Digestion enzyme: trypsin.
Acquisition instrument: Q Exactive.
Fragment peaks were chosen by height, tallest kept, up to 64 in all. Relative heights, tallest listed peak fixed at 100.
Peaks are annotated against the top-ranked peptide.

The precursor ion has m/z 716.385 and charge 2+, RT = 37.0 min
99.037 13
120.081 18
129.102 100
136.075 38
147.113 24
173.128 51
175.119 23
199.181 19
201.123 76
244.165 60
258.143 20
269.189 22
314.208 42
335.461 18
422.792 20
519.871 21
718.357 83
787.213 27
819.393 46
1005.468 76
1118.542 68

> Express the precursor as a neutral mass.
Mass (neutral) 1430.755 Da, computed as (m/z − 1.00728) × 2.

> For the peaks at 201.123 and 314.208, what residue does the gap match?
Here the gap is 113.085, a match for leucine or isoleucine (L/I) with its residue mass of 113.084.

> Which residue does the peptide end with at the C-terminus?
Lysine, i.e. K.

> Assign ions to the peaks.
147.113: y(1), 718.357: y(6), 819.393: y(7), 1005.468: y(8), 1118.542: y(9), 201.123: b(2), 314.208: b(3), 129.102: y(1)-H2O, 173.128: a(2)

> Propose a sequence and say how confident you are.
TVLIWTQDRDGK
Estimated confidence: very strong, 99%

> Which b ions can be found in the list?
b2 and b3.

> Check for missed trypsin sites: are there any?
1 missed: after R9.

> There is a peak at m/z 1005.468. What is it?
The peak at m/z 1005.468 comes from y(8), that is, the last 8 residues (WTQDRDGK), charge 1+.

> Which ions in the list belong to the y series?
y1, y6, y7, y8 and y9.